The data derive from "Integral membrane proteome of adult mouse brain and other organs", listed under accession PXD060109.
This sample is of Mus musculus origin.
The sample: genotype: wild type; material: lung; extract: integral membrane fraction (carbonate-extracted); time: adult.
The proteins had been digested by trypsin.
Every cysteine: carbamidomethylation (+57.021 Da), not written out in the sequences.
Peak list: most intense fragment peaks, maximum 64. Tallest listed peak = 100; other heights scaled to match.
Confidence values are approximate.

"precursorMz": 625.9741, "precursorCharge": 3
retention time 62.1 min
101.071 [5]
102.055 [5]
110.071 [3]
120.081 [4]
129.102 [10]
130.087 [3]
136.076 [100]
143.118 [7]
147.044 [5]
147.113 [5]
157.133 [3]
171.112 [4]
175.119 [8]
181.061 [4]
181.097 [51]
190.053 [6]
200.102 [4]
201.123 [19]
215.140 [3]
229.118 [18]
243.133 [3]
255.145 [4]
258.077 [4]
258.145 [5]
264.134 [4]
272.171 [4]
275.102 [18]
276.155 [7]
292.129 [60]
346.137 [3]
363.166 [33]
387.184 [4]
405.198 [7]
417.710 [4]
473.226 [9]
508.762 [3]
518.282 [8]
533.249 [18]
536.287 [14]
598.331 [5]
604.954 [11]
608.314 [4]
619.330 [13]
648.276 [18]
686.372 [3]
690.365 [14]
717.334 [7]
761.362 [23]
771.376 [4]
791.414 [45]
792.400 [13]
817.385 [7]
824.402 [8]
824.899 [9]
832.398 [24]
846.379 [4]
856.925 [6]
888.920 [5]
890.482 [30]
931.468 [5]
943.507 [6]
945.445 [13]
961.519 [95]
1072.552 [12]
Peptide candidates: {"VEVM[Oxidation]RGEQVALDCTPR": "99%"}
Modifications: oxidation on M4 | Formula: C76H130N24O27S2 | Theoretical neutral mass: 1874.8979 Da | Intensity explained: 26% | Cleavages seen: 10 of 15 | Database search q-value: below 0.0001 | Protein: Basal cell adhesion molecule (Bcam, Q9R069) | Observed mass: 1874.900 Da
Fragment ions:
101.071 [5] [imm. Q]
102.055 [5] [imm. E]
110.071 [3] [n/a]
120.081 [4] [n/a]
129.102 [10] [n/a]
130.087 [3] [n/a]
136.076 [100] [n/a]
143.118 [7] [n/a]
147.044 [5] [n/a]
147.113 [5] [n/a]
157.133 [3] [n/a]
171.112 [4] [n/a]
175.119 [8] [y1]
181.061 [4] [n/a]
181.097 [51] [n/a]
190.053 [6] [n/a]
200.102 [4] [n/a]
201.123 [19] [a2]
215.140 [3] [n/a]
229.118 [18] [b2]
243.133 [3] [n/a]
255.145 [4] [y2-NH3]
258.077 [4] [n/a]
258.145 [5] [n/a]
264.134 [4] [n/a]
272.171 [4] [y2]
275.102 [18] [n/a]
276.155 [7] [n/a]
292.129 [60] [n/a]
346.137 [3] [n/a]
363.166 [33] [n/a]
387.184 [4] [n/a]
405.198 [7] [n/a]
417.710 [4] [n/a]
473.226 [9] [b8++]
508.762 [3] [n/a]
518.282 [8] [n/a]
533.249 [18] [y4]
536.287 [14] [n/a]
598.331 [5] [n/a]
604.954 [11] [n/a]
608.314 [4] [n/a]
619.330 [13] [n/a]
648.276 [18] [y5]
686.372 [3] [n/a]
690.365 [14] [n/a]
717.334 [7] [n/a]
761.362 [23] [y6]
771.376 [4] [n/a]
791.414 [45] [n/a]
792.400 [13] [y14-CH4SO++]
817.385 [7] [b7]
824.402 [8] [y14++]
824.899 [9] [y14++ isotope]
832.398 [24] [y7]
846.379 [4] [n/a]
856.925 [6] [y15-CH4SO++]
888.920 [5] [y15++]
890.482 [30] [n/a]
931.468 [5] [y8]
943.507 [6] [n/a]
945.445 [13] [b8]
961.519 [95] [n/a]
1072.552 [12] [n/a]